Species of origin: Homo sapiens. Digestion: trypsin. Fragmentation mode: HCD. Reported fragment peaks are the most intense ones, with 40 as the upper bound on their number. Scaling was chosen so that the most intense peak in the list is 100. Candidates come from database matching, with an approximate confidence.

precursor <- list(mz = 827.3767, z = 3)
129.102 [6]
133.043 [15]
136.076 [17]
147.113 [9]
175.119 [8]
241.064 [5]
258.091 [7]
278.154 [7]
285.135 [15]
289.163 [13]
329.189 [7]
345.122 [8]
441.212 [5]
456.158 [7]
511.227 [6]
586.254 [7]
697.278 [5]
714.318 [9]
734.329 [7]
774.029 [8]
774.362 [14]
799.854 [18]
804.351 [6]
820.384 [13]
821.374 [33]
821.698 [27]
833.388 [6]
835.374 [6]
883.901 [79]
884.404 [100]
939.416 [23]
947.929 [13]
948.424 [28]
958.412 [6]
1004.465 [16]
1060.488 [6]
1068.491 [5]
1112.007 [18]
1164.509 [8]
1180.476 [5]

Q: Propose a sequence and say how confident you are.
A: C[+57.0215]PSQLQPAPREEETGTEEYMK 99%

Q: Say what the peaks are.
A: y1 = 147.113, y2 = 278.154, y3 = 441.212, y8 = 958.412, y13^2 = 799.854, y14^2 = 835.374, y15^2 = 883.901, y16^2 = 947.929, y17^2 = 1004.465, y18^2 = 1068.491, y19^2 = 1112.007, y20^3 = 774.029, b2 = 258.091, b3 = 345.122, b5 = 586.254, b6 = 714.318, y1-18 = 129.102, y16-17^2 = 939.416, b4-17 = 456.158, a1 = 133.043, parent-18^3 = 821.374, parent-17^3 = 821.698, imm. Y = 136.076, y20^3 M+1 = 774.362, y15^2 M+1 = 884.404, y16^2 M+1 = 948.424